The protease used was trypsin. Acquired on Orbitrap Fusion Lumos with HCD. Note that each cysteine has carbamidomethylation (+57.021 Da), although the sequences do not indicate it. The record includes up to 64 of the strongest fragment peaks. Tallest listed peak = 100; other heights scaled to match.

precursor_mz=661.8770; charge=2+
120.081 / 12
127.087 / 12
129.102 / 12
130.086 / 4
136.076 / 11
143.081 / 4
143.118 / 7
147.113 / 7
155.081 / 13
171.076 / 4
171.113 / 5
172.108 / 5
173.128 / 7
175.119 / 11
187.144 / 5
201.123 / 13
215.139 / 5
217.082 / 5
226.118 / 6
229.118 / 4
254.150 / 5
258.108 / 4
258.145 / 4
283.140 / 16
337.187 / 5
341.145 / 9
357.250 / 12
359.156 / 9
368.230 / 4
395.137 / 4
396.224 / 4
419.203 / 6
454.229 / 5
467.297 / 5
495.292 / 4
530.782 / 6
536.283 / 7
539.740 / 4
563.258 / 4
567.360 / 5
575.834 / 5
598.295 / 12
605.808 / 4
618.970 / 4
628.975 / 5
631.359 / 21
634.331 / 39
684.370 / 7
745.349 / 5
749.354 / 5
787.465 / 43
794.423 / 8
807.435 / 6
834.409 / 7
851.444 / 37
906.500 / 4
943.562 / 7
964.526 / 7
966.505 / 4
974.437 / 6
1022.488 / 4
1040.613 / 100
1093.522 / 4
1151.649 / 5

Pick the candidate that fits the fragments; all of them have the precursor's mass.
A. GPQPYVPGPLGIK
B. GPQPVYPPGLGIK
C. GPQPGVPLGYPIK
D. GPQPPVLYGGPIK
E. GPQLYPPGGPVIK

Option: C; peptide: GPQPGVPLGYPIK. Matching b and y ions: 5 for A, 5 for B, 9 for C, 7 for D and 5 for E.

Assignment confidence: secure
Fragment assignments: y1 +K at 147.11, y3 +PI at 357.25, y7 at 787.47, y9 +GV at 943.56, y10 +P at 1040.61, b2 +GP at 155.08, b3 +Q at 283.14, b6 +PGV at 536.28, b10 at 966.51, y1-H2O at 129.10, y1-NH3 at 130.09, y11-NH3 at 1151.65, b5-H2O at 419.20, a2 at 127.09, internal-PGV at 254.15, imm(Y) at 136.08